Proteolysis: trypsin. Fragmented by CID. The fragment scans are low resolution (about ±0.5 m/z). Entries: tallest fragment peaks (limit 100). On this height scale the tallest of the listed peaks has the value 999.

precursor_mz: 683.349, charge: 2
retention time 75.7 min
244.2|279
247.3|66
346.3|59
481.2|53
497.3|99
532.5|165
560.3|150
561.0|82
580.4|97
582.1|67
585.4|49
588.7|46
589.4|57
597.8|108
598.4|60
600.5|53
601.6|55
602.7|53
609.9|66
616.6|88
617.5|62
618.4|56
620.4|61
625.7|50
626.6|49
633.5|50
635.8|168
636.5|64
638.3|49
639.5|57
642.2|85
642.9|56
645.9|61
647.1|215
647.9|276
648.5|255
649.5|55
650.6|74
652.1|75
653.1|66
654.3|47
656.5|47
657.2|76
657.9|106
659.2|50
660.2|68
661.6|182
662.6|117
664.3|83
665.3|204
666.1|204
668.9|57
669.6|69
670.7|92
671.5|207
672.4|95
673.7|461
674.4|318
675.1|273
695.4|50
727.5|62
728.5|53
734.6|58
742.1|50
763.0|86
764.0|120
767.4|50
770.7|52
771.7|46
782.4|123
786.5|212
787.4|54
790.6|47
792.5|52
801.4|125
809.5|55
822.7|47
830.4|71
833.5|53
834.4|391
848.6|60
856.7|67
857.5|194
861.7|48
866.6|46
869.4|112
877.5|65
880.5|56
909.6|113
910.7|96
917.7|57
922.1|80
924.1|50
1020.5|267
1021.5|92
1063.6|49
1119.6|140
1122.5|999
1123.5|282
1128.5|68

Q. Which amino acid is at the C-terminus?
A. Lysine, symbol K.

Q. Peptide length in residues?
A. It has 12 residues.

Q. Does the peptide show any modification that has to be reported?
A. Yes, the peptide is modified: propionamide on C7.

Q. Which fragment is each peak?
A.
m/z 244.2: y2
m/z 497.3: y5
m/z 671.5: y6
m/z 786.5: y7
m/z 857.5: y8
m/z 1020.5: y9
m/z 1119.6: y10
m/z 560.3: y10²⁺
m/z 247.3: b2
m/z 346.3: b3
m/z 580.4: b5
m/z 695.4: b6
m/z 869.4: b7
m/z 1122.5: b10
m/z 674.4: p-H2O²⁺
m/z 672.4: y6 M+1
m/z 787.4: y7 M+1
m/z 1021.5: y9 M+1
m/z 1123.5: b10 M+1

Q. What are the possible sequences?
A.
1) FVVYADC(pam)PGVPK, 90%

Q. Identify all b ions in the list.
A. b2, b3, b5, b6, b7 and b10.

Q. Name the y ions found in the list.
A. y2, y5, y6, y7, y8, y9 and y10.

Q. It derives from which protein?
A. ZP domain-containing protein (A0A8W8M1E1), residues 164 to 175 (not unique: other genes encoding it, 1).

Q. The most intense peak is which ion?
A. m/z 1122.5 is due to b10, that is, the first 10 residues (FVVYADCPGV), charge 1+.